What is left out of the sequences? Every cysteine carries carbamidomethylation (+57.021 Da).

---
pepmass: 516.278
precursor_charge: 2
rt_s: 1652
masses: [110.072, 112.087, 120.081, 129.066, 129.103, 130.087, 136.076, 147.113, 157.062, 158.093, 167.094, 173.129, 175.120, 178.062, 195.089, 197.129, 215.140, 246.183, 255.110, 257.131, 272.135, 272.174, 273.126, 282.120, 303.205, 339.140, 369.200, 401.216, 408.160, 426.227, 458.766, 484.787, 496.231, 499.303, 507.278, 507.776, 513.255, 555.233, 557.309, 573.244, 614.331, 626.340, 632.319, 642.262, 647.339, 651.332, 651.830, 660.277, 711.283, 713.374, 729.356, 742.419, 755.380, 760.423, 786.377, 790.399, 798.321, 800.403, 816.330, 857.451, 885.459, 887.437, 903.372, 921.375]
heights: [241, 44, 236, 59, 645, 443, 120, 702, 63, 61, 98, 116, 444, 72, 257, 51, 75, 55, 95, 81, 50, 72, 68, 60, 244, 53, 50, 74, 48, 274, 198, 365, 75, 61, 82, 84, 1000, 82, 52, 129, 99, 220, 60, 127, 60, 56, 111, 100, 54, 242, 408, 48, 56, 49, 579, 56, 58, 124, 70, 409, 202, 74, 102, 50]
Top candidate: DRITAGDGVK
Chance of being right: 99%
Intensity explained: 38% | Residues the ladder does not order: T4-A5
Labelled peaks:
112.087  imm(R-17)
129.103  y1-18
130.087  y1-17
147.113  y1
246.183  y2
255.110  b2-17
272.135  b2
303.205  y3
458.766  y9(2+)
507.278  prec-18(2+)
507.776  prec-18(2+) 13C
557.309  b5
614.331  b6
647.339  y7
729.356  b7
742.419  y8-18
760.423  y8
786.377  b8
Probable second peptide in the scan: GHSGSFSSSSISGGHR (3+), giving y1 175.120, b2 195.089, b3 282.120, b4 339.140, y3 369.200, y5 513.255, b6 573.244, y6 626.340, b7 660.277, y7 713.374, y8 800.403, y9 887.437, b10 921.375

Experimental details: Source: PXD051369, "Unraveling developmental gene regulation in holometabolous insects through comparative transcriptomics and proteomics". The sample was obtained from Bombyx mori. Experimental condition: material: whole animal; time: pupa, day 3 post-pupation; stage: pupa. The protease here was trypsin. Spectra were acquired by HCD fragmentation; the instrument was Orbitrap Exploris 480.